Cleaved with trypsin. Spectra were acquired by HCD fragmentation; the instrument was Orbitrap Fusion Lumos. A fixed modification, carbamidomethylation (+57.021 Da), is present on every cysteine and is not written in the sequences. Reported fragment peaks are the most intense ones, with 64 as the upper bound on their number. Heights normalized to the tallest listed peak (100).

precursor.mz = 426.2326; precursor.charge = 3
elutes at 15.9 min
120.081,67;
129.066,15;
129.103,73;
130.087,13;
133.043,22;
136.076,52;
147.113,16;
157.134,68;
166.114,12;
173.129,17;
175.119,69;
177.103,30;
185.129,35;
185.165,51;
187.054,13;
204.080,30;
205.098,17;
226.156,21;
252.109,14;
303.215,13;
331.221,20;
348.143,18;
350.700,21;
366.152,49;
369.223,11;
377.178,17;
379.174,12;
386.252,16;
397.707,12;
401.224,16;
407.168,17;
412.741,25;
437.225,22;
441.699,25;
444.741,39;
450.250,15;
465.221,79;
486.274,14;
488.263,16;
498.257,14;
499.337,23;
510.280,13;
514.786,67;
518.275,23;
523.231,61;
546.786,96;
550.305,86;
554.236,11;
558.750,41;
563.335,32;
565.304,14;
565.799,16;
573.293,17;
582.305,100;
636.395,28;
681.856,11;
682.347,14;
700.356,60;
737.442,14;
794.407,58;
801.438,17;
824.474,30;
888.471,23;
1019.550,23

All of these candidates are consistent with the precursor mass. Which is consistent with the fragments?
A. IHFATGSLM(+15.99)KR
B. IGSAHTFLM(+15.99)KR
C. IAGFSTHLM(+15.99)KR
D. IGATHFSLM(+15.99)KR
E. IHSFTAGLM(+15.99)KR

Pick C, IAGFSTHLM(+15.99)KR.

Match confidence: 99%
Peaks accounted for:
y1	175.119
y2	303.215
y3	450.250
y4	563.335
y5²⁺	350.700
y6	801.438
y6²⁺	401.224
y7	888.471
y7²⁺	444.741
y8²⁺	518.275
y9²⁺	546.786
y10²⁺	582.305
b2	185.129
y3-CH4SO	386.252
y4-CH4SO	499.337
y5-CH4SO	636.395
y6-CH4SO	737.442
y6-CH4SO²⁺	369.223
y7-CH4SO	824.474
y7-CH4SO²⁺	412.741
y8-CH4SO²⁺	486.274
y9-CH4SO²⁺	514.786
y10-CH4SO²⁺	550.305
a2	157.134
imm(F)	120.081